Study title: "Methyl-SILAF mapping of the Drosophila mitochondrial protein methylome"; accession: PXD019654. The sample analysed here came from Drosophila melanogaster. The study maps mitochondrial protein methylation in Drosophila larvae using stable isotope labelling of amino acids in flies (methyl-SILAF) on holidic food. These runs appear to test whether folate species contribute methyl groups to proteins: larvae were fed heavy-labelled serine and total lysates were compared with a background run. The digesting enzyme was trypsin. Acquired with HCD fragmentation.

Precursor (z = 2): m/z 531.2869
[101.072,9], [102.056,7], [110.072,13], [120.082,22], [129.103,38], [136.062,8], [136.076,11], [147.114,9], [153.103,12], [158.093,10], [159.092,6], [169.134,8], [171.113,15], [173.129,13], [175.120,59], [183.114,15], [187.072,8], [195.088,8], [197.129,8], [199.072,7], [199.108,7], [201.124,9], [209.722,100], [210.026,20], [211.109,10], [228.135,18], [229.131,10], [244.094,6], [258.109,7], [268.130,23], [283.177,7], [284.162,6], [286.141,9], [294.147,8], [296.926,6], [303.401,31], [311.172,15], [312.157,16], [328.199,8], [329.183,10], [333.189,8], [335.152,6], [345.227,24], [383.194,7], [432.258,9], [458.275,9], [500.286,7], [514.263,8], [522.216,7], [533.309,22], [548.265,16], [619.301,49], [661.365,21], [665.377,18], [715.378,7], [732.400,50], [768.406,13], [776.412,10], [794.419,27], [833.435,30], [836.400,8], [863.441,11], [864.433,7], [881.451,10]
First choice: ESIAQTVASR [high]
Mods: none
Chemical formula: C43H76N14O17
Calculated mass: 1060.5513 Da
Bond coverage: 6 of 9
Order not shown by the fragments: E1-I3, A8-S9
Peak identities:
y1: 175.120
y7: 732.400
y5: 533.309
y6: 661.365
b3-H2O: 312.157
internal QTV-H2O: 311.172
y1-NH3: 158.093
internal QTV: 329.183
y4: 432.258
immonium Q: 101.072
y3: 333.189
b2-H2O: 199.072
a1: 102.056
b4-H2O: 383.194
y7-NH3: 715.378